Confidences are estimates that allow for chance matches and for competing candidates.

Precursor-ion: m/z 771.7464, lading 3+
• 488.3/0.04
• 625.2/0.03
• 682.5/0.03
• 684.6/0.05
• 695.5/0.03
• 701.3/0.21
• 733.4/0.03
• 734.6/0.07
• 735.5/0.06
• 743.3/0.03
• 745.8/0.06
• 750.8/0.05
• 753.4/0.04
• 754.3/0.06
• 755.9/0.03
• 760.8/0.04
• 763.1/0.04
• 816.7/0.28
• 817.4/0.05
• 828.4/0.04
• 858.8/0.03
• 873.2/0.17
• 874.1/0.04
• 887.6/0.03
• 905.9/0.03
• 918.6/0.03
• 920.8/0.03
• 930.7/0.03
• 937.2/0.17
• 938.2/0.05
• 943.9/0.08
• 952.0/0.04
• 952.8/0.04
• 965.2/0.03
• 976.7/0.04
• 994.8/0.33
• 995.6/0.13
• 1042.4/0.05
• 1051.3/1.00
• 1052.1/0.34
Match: LVLDQLYTGFFSPDKPGLFR
Assignment confidence: 0.90
Calculated mass: 2312.2205 Da; Precursor mass error: -1.4 ppm; Matched intensity: 56%; Bond coverage: 5 of 19; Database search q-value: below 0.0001; Neutral mass: 2312.217 Da; Order taken from the database: L1-V2, Y7-R20
Marked peaks: 682.5 b6, 701.3 y18^3, 816.7 y14^2, 873.2 y15^2, 937.2 y16^2, 994.8 y17^2, 1051.3 y18^2

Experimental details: Source organism: Magallana gigas. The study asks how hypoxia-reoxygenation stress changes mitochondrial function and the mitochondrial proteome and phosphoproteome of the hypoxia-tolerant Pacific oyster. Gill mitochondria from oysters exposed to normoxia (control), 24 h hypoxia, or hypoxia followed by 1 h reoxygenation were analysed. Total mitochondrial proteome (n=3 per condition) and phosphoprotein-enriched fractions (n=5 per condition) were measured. Experimental condition: material: gill mitochondria; extract: phosphoprotein-enriched mitochondrial proteins. Digestion was done with trypsin. Expect fragment mass errors of up to 0.5 m/z.